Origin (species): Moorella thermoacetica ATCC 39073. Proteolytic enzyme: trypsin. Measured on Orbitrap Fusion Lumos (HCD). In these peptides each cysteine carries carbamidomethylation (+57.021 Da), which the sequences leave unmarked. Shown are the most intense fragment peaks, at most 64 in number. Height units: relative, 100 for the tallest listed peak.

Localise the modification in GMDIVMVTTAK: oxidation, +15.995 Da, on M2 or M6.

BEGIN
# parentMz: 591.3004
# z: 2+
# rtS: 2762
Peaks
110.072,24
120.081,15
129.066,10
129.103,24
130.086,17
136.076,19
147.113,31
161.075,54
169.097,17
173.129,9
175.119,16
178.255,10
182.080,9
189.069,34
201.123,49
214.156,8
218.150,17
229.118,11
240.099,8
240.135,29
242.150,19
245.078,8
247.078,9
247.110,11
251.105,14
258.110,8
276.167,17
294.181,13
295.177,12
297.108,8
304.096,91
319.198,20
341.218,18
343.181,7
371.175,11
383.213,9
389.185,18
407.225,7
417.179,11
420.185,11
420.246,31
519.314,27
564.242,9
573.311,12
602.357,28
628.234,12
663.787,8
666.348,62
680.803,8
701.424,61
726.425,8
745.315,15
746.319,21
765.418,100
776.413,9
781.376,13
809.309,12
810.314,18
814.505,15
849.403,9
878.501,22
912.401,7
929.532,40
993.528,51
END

M6 accounts for b3+ at 304.096, y6+ at 666.348 and y7+ at 765.418, which M2 cannot do. So it is M6: GMDIVM(ox)VTTAK.

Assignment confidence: 0.99
Fragment annotation: 147.113 is y1+ | 218.150 is y2+ | 319.198 is y3+ | 420.246 is y4+ | 519.314 is y5+ | 666.348 is y6+ | 765.418 is y7+ | 383.213 is y7++ | 878.501 is y8+ | 993.528 is y9+ | 189.069 is b2+ | 304.096 is b3+ | 417.179 is b4+ | 129.103 is y1-H2O+ | 130.086 is y1-NH3+ | 201.123 is y2-NH3+ | 701.424 is y7-CH4SO+ | 814.505 is y8-CH4SO+ | 929.532 is y9-CH4SO+ | 161.075 is a2+ | 389.185 is a4+ | 229.118 is internal DI | 247.110 is internal VM(ox)